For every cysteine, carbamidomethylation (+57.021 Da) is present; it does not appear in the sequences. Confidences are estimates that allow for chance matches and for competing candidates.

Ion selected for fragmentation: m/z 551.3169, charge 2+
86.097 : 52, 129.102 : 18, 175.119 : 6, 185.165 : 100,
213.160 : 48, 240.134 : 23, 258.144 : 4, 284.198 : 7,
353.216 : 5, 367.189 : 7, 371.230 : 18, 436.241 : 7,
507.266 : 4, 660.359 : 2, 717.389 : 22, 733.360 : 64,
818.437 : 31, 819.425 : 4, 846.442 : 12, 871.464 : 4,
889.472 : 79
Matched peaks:
  185.165 a2
  889.472 y9
  86.097 immonium L/I
  213.160 b2
  818.437 y8
  717.389 y7
  284.198 b3
  175.119 y1
  871.464 y9-H2O
Call: VIATGSGEVIR
Assignment confidence: 99%
PTMs: none
Error: +0.2 ppm
Explained intensity: 67%
Bonds covered: 4 of 10
Protein match: Flagellin FlaG (PP_4377, Q88ES6)
Species: Pseudomonas putida

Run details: Source species: Pseudomonas putida KT2440. Conditions of this sample: strain: PaW85 (KT2440 isogenic); material: whole cells; genotype: truA deletion; medium: M9 glucose + casamino acids; time: mid-log phase. Digestion enzyme: trypsin. Which instrument? LTQ Orbitrap XL.